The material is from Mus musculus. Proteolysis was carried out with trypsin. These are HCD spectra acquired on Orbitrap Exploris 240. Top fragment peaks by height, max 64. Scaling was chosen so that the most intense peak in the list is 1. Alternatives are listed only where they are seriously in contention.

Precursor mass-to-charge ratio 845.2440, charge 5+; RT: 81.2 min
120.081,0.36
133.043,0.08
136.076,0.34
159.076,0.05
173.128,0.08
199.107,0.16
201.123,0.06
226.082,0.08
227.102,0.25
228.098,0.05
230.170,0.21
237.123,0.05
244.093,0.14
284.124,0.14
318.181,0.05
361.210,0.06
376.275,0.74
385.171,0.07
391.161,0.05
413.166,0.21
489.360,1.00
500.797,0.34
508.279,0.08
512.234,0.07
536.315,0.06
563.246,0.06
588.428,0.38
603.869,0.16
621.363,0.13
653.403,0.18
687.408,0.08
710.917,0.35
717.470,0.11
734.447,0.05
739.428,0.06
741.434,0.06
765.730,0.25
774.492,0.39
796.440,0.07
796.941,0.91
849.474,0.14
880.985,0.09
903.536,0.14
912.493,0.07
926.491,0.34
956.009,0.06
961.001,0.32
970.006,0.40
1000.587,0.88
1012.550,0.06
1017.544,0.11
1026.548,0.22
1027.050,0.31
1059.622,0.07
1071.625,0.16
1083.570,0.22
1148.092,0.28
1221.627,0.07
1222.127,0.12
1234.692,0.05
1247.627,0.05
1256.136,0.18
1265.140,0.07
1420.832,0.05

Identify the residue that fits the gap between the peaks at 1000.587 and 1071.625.
Gap of 71.038 observed, consistent with residue mass 71.037 for alanine (A).

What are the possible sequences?
(+229.16)-MFIIDK(+229.16)VDGDVC(+57.02)SLNEFSITGSTYAPEGEVLK(+229.16)
Certainty: very strong, 99%

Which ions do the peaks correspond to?
y1: 376.275
y2: 489.360
y3: 588.428
y4: 717.470
y5: 774.492
y6: 903.536
y7: 1000.587
y7(2+): 500.797
y8: 1071.625
y8(2+): 536.315
y9: 1234.692
b1: 361.210
b2: 508.279
b3: 621.363
b4: 734.447
b5: 849.474
b6(2+): 603.869
b7(2+): 653.403
b8: 1420.832
b8(2+): 710.917
b9(2+): 739.428
b10(2+): 796.941
b12(2+): 926.491
b13(2+): 970.006
b14(2+): 1026.548
b15(2+): 1083.570
b16(2+): 1148.092
b17(2+): 1221.627
b18(2+): 1265.140
y16-NH3(2+): 956.009
b13-H2O(2+): 961.001
b14-H2O(2+): 1017.544
b18-H2O(2+): 1256.136
TG internal: 159.076
SL-CO internal: 173.128
PE-CO internal: 199.107
SL internal: 201.123
NE-H2O internal: 226.082
PE internal: 227.102
NE internal: 244.093
PEG internal: 284.124
NEF internal: 391.161
PEGE internal: 413.166
PEGEV internal: 512.234
Imm-F: 120.081
Imm-C(cam): 133.043
Imm-Y: 136.076
cleaved tag: 230.170
b14(2+)+i: 1027.050
b17(2+)+i: 1222.127

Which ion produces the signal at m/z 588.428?
m/z 588.428 is due to y3, that is, the last 3 residues (VLK), charge 1+.

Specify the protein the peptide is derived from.
Sarcoplasmic/endoplasmic reticulum calcium ATPase 1 (Atp2a1, Q8R429), residues 366 to 397.

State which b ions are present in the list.
b1, b2, b3, b4, b5, b6, b7, b8, b9, b10, b12, b13, b14, b15, b16, b17 and b18.